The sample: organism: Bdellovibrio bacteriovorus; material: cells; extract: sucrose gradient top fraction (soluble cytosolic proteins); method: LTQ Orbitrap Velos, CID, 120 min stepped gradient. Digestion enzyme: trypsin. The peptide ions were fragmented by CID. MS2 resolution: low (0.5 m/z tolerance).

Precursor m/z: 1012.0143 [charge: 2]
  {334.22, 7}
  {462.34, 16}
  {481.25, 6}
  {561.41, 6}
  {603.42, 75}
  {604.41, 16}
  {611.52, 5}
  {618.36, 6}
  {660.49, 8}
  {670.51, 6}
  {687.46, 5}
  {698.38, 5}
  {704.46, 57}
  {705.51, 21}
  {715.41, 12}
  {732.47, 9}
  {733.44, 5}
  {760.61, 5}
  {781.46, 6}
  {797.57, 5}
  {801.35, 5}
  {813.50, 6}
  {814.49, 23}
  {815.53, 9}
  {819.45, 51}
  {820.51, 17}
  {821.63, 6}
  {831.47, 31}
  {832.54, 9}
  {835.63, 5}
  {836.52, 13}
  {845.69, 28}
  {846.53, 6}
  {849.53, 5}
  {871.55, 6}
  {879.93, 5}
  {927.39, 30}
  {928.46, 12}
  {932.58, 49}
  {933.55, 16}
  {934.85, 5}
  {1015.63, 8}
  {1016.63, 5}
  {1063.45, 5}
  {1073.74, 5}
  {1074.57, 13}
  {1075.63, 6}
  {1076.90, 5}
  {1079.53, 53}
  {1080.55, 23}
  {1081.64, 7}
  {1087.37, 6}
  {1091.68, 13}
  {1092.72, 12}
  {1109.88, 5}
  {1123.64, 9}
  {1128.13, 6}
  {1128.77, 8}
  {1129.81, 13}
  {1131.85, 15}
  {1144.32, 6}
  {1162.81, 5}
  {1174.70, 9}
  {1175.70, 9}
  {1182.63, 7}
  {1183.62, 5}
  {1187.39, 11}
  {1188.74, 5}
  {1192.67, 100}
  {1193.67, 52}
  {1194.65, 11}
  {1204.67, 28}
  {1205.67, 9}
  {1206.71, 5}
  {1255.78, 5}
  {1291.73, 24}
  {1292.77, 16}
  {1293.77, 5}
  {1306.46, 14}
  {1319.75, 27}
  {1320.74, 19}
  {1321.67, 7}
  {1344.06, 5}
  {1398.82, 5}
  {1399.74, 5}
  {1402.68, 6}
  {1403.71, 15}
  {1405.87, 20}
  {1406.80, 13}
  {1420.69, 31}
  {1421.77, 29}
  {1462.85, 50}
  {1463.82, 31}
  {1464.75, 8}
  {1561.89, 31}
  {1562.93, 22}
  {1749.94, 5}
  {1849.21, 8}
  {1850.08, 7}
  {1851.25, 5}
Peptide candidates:
#1 FWQVGNVLM[Oxidation]LDTPTMVR | 99%
Modifications: oxidation on M9
Calculated monoisotopic mass: 2022.0067 Da
Matched intensity: 76%
Backbone bonds with an ion: 12 of 16
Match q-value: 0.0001
Protein match: Prepilin-type N-terminal cleavage/methylation domain-containing protein (Bd2724, Q6MJP6)
Protein positions: 170-186
Taxon: Bdellovibrio bacteriovorus
Measured neutral mass: 2022.014 Da
Order not fixed by the main ion series: F1-W2, P13-M15, V16-R17
Identified fragments: 334.22 (b2+) | 462.34 (b3+) | 561.41 (b4+) | 603.42 (y5+) | 604.41 (y5+ isotope) | 618.36 (b5+) | 687.46 (y6-NH3+) | 704.46 (y6+) | 705.51 (y6+ isotope) | 715.41 (b6-NH3+) | 732.47 (b6+) | 733.44 (b6+ isotope) | 781.46 (y14++) | 813.50 (b7-H2O+) | 814.49 (b7-NH3+) | 815.53 (b7-NH3+ isotope) | 819.45 (y7+) | 820.51 (y7+ isotope) | 831.47 (b7+) | 832.54 (b7+ isotope) | 836.52 (y15-H2O++) | 845.69 (y15++) | 932.58 (y8+) | 933.55 (y8+ isotope) | 1073.74 (b9-H2O+) | 1074.57 (b9-NH3+) | 1075.63 (b9-NH3+ isotope) | 1079.53 (y9+) | 1080.55 (y9+ isotope) | 1091.68 (b9+) | 1174.70 (y10-H2O+) | 1192.67 (y10+) | 1193.67 (y10+ isotope) | 1204.67 (b10+) | 1205.67 (b10+ isotope) | 1291.73 (y11+) | 1292.77 (y11+ isotope) | 1319.75 (b11+) | 1320.74 (b11+ isotope) | 1402.68 (b12-H2O+) | 1403.71 (b12-NH3+) | 1405.87 (y12+) | 1406.80 (y12+ isotope) | 1420.69 (b12+) | 1421.77 (b12+ isotope) | 1462.85 (y13+) | 1463.82 (y13+ isotope) | 1561.89 (y14+) | 1562.93 (y14+ isotope) | 1749.94 (b15+)